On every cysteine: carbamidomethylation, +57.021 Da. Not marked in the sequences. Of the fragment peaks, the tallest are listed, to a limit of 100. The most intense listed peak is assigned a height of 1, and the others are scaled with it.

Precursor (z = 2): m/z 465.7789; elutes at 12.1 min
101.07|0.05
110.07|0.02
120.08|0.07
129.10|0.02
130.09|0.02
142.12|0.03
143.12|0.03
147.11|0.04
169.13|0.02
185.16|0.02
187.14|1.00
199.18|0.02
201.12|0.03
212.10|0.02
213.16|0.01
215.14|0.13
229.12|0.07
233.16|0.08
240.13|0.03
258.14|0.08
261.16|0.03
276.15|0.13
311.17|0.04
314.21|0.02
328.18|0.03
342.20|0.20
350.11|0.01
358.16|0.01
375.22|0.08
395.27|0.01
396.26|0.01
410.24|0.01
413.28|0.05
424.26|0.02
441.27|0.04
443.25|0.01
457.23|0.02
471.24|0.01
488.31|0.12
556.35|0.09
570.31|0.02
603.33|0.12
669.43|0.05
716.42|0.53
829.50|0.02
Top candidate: TILDLVEK
Probability correct: 0.99
PTMs: none; Molecular formula: C42H75N9O14; Precursor error: -0.1 ppm; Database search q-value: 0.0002; Order taken from the database: none
Identified fragments:
* 129.10 = y1-H2O
* 130.09 = y1-NH3
* 147.11 = y1
* 185.16 = internal LV-CO
* 187.14 = a2
* 201.12 = internal LD-CO
* 213.16 = internal LV
* 215.14 = b2
* 229.12 = internal LD
* 258.14 = y2-H2O
* 276.15 = y2
* 328.18 = internal DLV
* 342.20 = internal ILD
* 375.22 = y3
* 441.27 = internal LDLV
* 443.25 = b4
* 457.23 = internal DLVE
* 488.31 = y4
* 603.33 = y5
* 716.42 = y6
* 829.50 = y7

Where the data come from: Proteins were cut into peptides with trypsin. The mass spectrometer was Orbitrap Fusion Lumos.